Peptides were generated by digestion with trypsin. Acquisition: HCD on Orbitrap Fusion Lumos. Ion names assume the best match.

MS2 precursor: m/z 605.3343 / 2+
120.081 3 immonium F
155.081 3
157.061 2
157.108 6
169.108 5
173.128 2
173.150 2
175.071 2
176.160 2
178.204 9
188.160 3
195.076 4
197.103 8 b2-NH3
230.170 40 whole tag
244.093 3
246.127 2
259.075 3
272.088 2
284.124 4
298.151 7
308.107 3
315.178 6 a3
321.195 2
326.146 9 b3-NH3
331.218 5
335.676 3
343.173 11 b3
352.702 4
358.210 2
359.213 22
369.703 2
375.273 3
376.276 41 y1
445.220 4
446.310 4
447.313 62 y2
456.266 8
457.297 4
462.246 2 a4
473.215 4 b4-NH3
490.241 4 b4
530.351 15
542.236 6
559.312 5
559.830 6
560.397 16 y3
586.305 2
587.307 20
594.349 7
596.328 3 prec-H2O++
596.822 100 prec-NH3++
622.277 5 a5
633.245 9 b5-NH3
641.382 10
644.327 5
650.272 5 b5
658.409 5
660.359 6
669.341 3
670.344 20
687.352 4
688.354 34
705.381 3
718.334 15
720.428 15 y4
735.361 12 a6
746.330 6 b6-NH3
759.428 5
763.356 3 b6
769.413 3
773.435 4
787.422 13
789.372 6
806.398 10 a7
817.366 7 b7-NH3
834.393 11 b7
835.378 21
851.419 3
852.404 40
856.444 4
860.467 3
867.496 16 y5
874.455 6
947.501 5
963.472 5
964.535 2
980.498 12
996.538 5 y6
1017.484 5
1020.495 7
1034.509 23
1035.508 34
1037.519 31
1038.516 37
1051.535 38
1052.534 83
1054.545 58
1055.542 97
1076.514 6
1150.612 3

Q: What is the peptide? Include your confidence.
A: RGEFC[+57.0215]IAK[+229.1629] - 0.99

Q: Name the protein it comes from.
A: Staphylococcal nuclease domain-containing protein 1 (Snd1, Q78PY7), residues 732 to 739.

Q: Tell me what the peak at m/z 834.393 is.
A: The signal at m/z 834.393 corresponds to b7, namely the first 7 residues (RGEFCIA), charge 1+.